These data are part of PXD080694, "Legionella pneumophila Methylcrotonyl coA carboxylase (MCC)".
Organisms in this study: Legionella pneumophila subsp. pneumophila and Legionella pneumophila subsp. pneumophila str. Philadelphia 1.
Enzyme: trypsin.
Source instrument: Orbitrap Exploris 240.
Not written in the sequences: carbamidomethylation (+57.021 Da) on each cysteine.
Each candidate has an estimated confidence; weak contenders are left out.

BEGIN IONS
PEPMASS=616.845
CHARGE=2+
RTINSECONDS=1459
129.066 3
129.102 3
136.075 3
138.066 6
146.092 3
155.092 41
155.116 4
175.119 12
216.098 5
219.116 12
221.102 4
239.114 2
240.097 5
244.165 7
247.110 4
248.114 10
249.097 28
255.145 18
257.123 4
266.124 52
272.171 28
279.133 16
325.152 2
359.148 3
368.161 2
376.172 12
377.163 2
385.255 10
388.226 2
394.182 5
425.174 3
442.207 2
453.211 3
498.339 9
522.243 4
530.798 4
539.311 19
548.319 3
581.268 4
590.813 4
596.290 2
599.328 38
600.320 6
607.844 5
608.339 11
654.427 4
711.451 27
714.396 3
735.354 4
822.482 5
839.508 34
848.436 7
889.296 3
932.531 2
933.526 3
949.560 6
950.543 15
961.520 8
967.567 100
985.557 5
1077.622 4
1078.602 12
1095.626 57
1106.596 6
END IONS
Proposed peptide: HQQQGK[Formyl]LLPR (90%)
Modifications: formylation on K6; Chemical formula: C53H89N19O15; Backbone bonds with an ion: 9 of 9; Source protein: Propionyl CoA carboxylase beta subunit (lpg1827, Q5ZUH1); Protein positions: 48-57; Species: Legionella pneumophila; Order taken from the database: none
Marked peaks:
175.119,y1
248.114,b2-H2O
249.097,b2-NH3
255.145,y2-NH3
257.123,int QQ
266.124,b2
272.171,y2
376.172,b3-H2O
385.255,y3
394.182,b3
442.207,int QQQG
498.339,y4
522.243,b4
548.319,y9(2+)
607.844,p-H2O(2+)
608.339,p-NH3(2+)
654.427,y5
711.451,y6
735.354,b6
822.482,y7-NH3
839.508,y7
848.436,b7
933.526,a8
950.543,y8-NH3
961.520,b8
967.567,y8
1078.602,y9-NH3
1095.626,y9